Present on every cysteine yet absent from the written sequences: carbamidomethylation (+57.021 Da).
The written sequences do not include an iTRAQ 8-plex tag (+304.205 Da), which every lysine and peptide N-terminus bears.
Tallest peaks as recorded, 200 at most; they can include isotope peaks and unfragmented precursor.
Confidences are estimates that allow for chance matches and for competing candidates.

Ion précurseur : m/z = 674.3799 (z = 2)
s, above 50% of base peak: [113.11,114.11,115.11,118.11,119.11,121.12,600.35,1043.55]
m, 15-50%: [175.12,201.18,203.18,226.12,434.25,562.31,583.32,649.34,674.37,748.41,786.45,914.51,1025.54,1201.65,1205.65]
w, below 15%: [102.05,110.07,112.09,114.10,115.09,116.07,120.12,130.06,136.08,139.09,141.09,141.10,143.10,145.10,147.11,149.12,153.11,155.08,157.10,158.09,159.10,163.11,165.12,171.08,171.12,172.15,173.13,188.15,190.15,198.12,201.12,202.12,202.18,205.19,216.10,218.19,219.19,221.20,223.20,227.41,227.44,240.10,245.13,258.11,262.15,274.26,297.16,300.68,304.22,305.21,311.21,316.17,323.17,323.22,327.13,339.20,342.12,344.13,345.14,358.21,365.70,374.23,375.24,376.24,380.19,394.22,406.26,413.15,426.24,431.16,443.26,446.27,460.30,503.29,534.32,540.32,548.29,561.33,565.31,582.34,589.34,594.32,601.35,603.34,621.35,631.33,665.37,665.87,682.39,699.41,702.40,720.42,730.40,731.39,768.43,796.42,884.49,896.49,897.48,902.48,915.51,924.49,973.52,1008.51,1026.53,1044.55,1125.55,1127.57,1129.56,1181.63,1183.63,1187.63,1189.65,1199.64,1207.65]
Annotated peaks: 175.12 [y1]; 262.15 [y2]; 375.24 [y3]; 446.27 [y4]; 503.29 [y5]; 600.35 [y6]; 300.68 [y6²⁺]; 699.41 [y7]; 786.45 [y8]; 914.51 [y9]; 434.25 [b1]; 562.31 [b2]; 649.34 [b3]; 748.41 [b4]; 902.48 [b6]; 973.52 [b7]; 158.09 [y1-NH3]; 245.13 [y2-NH3]; 358.21 [y3-NH3]; 582.34 [y6-H2O]; 583.32 [y6-NH3]; 682.39 [y7-NH3]; 768.43 [y8-H2O]; 896.49 [y9-H2O]; 897.48 [y9-NH3]; 631.33 [b3-H2O]; 730.40 [b4-H2O]; 731.39 [b4-NH3]; 884.49 [b6-H2O]; 406.26 [a1]; 534.32 [a2]; 621.35 [a3]; 720.42 [a4]; 665.37 [precursor-H2O²⁺]; 665.87 [precursor-NH3²⁺]; 155.08 [internal-PG]; 216.10 [internal-QS]; 226.12 [internal-PGA]; 339.20 [internal-PGAL]; 426.24 [internal-PGALS]; 102.05 [imm E]; 112.09 [imm R-NH3]; 113.11 [reporter ion]; 114.10 [reporter ion]; 114.11 [reporter ion]; 115.11 [reporter ion]; 118.11 [reporter ion]; 119.11 [reporter ion]; 120.12 [reporter ion]; 121.12 [reporter ion]; 601.35 [y6+i]; 915.51 [y9+i]
Assignment: EQSVPGALSR - firm, 99%
Calculated monoisotopic mass: 1346.7461 Da
Precursor error: -0.6 ppm
Matched intensity: 65%
Bonds covered: 9 of 9
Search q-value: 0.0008
Observed mass: 1346.745 Da

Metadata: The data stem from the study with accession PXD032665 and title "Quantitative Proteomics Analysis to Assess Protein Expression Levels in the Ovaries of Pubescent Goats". Sample species: Capra hircus. Experimental condition: strain: Anhui white goat; material: ovary; itraq mix: prepubertal and pubertal ovaries. Protein cleavage by trypsin. Mass spectrometer used: Q Exactive HF.